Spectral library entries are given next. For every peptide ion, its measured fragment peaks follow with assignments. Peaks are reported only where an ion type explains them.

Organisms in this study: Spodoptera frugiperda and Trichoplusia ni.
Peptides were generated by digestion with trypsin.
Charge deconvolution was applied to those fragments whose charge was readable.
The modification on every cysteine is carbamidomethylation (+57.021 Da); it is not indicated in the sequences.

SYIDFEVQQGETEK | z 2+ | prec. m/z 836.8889
120.0810[19] <imm F>
129.1025[11] <y1-H2O>
130.0865[7] <y1-NH3>
136.0758[17] <imm Y>
147.1128[16] <y1>
201.1239[6] <internal ID-CO>
223.1078[100] <a2>
229.1187[8] <internal ID>
235.1068[7] <internal DF-CO>
251.1028[61] <b2>
263.1028[8] <internal DF>
277.1182[10] <internal FE>
377.2027[14] <y3>
392.1440[10] <internal DFE>
563.2664[22] <y5>
674.2989[11] <y6-NH3>
691.3253[13] <y6>
801.3704[7] <y7-H2O>
802.3594[20] <y7-NH3>
819.3817[14] <y7>
918.4523[22] <y8>
1194.5649[13] <y10>
1309.5920[21] <y11>
Conf.: 0.99

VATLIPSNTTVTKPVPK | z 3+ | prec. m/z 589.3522
129.1022[81] <y1-H2O>
130.0863[23] <y1-NH3>
143.1178[46] <a2>
147.1126[43] <y1>
171.1126[44] <b2>
226.1539[20] <y2-H2O>
244.1653[82] <y2>
254.1476[35] <b3-H2O>
272.1596[28] <b3>
367.2339[20] <b4-H2O>
440.2867[24] <y4>
669.4282[20] <y6>
768.4959[18] <y7>
869.5479[17] <y8>
1171.6738[19] <y11>
1268.7188[100] <y12>
Conf.: 0.99

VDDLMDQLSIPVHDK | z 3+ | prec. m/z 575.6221
110.0717[21] <imm H>
129.1024[37] <y1-H2O>
147.1130[9] <y1>
187.1079[22] <a2>
215.1028[16] <b2>
330.1296[26] <b3>
334.1871[13] <internal PVH>
344.1468[20] <internal DDL>
375.1331[9] <internal MDQ>
381.1905[7] <y3-H2O>
399.1993[47] <y3>
443.2115[9] <b4>
449.2152[15] <internal PVHD>
498.2658[8] <y4>
595.3217[100] <y5>
708.4025[11] <y6>
795.4370[26] <y7>
908.5173[11] <y8>
Conf.: 0.99